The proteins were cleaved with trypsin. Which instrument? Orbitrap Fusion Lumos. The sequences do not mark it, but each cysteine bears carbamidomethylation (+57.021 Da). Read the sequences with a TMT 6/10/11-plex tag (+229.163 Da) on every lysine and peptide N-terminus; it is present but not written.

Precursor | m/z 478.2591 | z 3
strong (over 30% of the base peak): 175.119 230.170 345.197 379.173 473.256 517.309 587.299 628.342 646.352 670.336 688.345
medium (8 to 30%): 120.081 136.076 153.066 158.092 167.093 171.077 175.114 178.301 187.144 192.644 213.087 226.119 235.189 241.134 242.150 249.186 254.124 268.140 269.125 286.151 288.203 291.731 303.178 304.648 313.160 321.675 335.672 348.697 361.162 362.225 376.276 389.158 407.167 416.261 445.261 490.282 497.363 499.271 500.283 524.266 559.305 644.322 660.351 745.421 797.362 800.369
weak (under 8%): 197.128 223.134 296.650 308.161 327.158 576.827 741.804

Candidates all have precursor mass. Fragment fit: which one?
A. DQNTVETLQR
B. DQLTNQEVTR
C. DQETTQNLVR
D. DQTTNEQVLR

The answer is A, DQNTVETLQR. For the b and y ions, the match counts are 10 for A, 3 for B, 3 for C and 4 for D.

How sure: confident
Identified fragments: y1-NH3 158.092, y1 175.119, whole tag 230.170, LQ internal 242.150, y2-NH3 286.151, y2 303.178, b1 345.197, y3 416.261, a2 445.261, b2 473.256, y4-NH3 500.283, y4 517.309, a3 559.305, b3 587.299, y5-H2O 628.342, y5 646.352, a4 660.351, b4-H2O 670.336, b4 688.345, y6 745.421